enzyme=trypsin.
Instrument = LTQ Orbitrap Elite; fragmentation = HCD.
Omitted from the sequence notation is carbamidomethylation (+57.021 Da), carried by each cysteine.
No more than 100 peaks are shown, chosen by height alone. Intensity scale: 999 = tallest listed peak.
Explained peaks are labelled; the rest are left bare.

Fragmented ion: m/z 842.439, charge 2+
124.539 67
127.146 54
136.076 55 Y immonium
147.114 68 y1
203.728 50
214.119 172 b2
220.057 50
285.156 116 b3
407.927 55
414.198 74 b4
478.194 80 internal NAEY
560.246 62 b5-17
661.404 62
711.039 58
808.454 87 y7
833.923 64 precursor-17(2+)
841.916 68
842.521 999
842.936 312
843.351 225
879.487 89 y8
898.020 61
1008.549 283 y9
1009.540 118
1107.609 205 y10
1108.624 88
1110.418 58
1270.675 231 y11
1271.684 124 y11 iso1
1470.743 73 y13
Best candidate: VNAEYVEAFTKGEVK
ID confidence: strong
Lower-ranked matches: none
PTMs: none; Explained intensity: 43%; Backbone bonds with an ion: 8 of 14; Observed mass: 1682.863 Da